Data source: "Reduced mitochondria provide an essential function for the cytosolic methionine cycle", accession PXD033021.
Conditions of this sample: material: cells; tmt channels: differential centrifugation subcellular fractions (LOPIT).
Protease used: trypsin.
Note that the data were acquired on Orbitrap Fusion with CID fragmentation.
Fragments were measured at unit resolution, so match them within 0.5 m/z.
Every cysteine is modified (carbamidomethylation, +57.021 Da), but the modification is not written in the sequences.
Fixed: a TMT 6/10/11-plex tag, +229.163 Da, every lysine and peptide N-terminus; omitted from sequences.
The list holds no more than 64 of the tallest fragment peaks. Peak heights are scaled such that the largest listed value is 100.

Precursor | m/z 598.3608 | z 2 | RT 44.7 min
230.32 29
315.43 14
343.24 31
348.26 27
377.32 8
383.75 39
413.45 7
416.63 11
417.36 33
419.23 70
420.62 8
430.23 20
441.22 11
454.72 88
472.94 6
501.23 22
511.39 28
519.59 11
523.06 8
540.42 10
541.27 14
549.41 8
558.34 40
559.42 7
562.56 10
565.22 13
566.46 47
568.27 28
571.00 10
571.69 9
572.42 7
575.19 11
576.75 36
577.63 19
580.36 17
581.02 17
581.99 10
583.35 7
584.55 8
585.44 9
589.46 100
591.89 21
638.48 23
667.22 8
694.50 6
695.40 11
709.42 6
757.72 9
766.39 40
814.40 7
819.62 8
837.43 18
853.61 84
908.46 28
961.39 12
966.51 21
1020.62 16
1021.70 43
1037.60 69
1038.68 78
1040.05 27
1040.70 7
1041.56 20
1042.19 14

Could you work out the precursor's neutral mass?
1194.707 Da, the result of (m/z minus 1.00728) times 2.

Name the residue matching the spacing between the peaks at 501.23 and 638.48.
With a residue mass of 137.06, histidine (H) matches the gap of 137.25.

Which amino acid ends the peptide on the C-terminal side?
That is arginine (R).

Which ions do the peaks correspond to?
y5	501.23
y6 +H	638.48
y7 +Q	766.39
y8 +S	853.61
b1 +L	343.24
b3 +SQ	558.34
b4 +H	695.40
b6 +AA	837.43
b6^2+	419.23
b7 +A	908.46
b7^2+	454.72
b8 +L	1021.70
b8^2+	511.39
b3-NH3	541.27
y7^2+ or b5^2+	383.75
b2 or y4	430.23
prec-H2O^2+	589.46
b3 13C	559.42

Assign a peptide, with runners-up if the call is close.
  LSQHAAALR (99%)

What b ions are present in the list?
b1, b3, b4, b6, b7 and b8.

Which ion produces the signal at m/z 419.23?
Assignment for m/z 419.23: b6^2+, i.e. the first 6 residues (LSQHAA), charge 2+.